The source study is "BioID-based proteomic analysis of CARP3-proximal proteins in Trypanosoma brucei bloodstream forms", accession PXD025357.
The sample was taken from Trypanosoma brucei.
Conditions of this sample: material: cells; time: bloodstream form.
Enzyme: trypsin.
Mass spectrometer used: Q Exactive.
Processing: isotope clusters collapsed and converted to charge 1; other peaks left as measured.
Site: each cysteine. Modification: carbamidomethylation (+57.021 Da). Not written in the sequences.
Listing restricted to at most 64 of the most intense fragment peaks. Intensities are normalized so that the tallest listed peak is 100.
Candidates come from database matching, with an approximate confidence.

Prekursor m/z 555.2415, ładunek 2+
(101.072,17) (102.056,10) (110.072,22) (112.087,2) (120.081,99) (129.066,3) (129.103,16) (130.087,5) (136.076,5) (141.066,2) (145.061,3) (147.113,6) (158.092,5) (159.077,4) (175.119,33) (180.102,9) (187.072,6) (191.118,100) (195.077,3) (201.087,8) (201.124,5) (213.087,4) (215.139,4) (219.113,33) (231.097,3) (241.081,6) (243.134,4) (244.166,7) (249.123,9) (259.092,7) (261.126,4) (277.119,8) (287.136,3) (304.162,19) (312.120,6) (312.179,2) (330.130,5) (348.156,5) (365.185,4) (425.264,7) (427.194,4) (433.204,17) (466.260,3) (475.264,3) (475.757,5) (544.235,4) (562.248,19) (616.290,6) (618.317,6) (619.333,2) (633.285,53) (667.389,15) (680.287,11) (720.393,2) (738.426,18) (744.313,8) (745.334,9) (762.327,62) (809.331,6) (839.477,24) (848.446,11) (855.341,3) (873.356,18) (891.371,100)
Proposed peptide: AFEEAEEER - 0.99
Mods: none
Elemental formula: C46H68N12O20
Explained intensity: 71%
Measured neutral mass: 1108.468 Da
Order not shown by the fragments: A1-F2
Fragment assignments:
ion	m/z
immonium E	102.06
immonium R-NH3	112.09
immonium F	120.08
y1-NH3	158.09
y1	175.12
a2	191.12
EA internal	201.09
b2	219.11
EE-CO internal	231.10
EE-H2O internal	241.08
FE-CO internal	249.12
EE internal	259.09
FE internal	277.12
y2-NH3	287.14
y2	304.16
EEA-H2O internal	312.12
EEA internal	330.13
b3	348.16
y3	433.20
y4-H2O	544.24
y4	562.25
y5	633.29
y6-H2O	744.31
y6	762.33
y7-H2O	873.36
y7	891.37